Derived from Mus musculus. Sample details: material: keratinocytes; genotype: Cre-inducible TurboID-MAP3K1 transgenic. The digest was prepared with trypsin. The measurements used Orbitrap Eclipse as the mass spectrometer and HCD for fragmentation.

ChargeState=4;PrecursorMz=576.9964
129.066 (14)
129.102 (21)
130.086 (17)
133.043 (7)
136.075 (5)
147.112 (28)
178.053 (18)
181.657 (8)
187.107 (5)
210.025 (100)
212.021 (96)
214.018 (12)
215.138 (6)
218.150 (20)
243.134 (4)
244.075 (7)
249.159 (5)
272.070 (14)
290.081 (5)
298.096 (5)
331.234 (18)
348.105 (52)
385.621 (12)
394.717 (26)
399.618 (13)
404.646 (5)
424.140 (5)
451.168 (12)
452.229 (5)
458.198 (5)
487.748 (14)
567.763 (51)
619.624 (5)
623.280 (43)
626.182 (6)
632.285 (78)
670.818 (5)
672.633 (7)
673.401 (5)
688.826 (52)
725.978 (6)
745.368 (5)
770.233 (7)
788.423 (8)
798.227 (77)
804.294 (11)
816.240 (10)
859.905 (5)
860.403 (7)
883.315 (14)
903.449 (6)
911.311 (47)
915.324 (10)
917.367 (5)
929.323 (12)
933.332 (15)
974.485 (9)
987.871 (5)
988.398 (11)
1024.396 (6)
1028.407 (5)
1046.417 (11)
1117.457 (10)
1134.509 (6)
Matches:
1. EC(cam)C(cam)HGD(cam)LLEC(cam)ADDRADLAK [60%]
2. EC(cam)C(cam)H(cam)GDLLEC(cam)ADDRADLAK [15%]
Fragment assignments (best match): [(147.112, "y1"), (218.150, "y2"), (331.234, "y3"), (673.401, "y6"), (788.423, "y7"), (394.717, "y7++"), (903.449, "y8"), (452.229, "y8++"), (974.485, "y9"), (487.748, "y9++"), (1134.509, "y10"), (567.763, "y10++"), (632.285, "y11++"), (688.826, "y12++"), (745.368, "y13++"), (859.905, "y15++"), (672.633, "y17+++"), (725.978, "y18+++"), (290.081, "b2"), (816.240, "b6"), (929.323, "b7"), (987.871, "b16++"), (129.102, "y1-H2O"), (130.086, "y1-NH3"), (623.280, "y11-H2O++"), (272.070, "b2-H2O"), (626.182, "b5-H2O"), (798.227, "b6-H2O"), (399.618, "b6-H2O++"), (911.311, "b7-H2O"), (1024.396, "b8-H2O"), (215.138, "internal LE-CO"), (243.134, "internal LE"), (298.096, "internal C(cam)H"), (458.198, "internal ADDR"), (133.043, "imm C(cam)"), (860.403, "y15++ 13C")]